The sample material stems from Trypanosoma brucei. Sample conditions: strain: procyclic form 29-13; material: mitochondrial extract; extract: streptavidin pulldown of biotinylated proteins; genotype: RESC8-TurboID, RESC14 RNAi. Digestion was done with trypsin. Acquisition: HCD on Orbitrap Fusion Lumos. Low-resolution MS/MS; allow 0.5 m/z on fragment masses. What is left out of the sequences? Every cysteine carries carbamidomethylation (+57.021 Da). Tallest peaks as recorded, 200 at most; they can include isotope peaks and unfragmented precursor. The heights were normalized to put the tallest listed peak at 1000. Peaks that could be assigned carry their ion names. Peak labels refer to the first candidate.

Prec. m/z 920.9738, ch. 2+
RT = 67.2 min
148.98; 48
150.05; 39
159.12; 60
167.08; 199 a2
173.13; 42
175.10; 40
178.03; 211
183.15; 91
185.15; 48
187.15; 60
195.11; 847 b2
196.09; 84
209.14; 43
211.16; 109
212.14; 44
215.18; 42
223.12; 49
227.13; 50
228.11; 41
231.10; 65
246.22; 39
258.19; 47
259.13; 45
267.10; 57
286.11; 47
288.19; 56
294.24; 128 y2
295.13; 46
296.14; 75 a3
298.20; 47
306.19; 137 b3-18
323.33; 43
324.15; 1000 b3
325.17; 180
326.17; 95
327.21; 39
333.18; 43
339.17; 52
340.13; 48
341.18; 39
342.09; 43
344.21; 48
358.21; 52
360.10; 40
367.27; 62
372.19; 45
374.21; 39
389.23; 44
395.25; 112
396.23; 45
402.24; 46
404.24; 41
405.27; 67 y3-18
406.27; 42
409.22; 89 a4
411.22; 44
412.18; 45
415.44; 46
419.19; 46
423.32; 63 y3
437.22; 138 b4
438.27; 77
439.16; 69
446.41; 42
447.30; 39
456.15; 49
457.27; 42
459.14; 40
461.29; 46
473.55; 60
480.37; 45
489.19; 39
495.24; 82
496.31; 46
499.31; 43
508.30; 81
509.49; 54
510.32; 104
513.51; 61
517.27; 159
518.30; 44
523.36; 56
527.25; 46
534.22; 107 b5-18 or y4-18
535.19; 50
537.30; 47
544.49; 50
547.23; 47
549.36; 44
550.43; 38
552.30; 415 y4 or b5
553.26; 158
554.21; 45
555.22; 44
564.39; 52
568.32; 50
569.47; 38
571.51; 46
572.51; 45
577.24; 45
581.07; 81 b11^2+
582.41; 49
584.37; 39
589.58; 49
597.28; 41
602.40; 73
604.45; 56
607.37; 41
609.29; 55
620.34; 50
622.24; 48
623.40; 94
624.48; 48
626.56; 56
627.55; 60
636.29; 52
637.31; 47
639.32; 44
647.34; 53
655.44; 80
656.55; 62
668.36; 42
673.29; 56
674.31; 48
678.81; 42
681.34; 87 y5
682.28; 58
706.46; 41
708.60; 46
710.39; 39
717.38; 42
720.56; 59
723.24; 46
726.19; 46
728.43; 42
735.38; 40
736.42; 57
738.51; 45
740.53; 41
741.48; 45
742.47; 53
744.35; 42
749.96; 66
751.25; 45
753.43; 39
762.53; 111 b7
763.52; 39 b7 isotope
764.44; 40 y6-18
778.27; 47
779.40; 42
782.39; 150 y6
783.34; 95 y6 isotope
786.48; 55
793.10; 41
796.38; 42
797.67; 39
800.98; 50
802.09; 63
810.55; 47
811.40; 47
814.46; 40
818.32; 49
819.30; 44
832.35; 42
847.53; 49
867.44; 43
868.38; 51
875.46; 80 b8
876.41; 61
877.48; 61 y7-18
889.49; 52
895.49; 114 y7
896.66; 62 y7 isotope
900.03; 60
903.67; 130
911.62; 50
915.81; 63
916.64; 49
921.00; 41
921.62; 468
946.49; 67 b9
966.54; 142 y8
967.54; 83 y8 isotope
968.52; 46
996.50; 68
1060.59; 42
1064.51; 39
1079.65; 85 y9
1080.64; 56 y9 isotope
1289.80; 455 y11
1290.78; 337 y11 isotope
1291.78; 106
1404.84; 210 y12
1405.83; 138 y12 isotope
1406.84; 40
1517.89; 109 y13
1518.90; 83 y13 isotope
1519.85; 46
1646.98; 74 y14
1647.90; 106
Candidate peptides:
1. GHEIDPLLALTEEEFK (99%)
Formula: C83H129N19O28 | Calculated mass: 1839.9254 Da | Cleavages seen: 11 of 15 | Species: Trypanosoma brucei | Observed mass: 1839.933 Da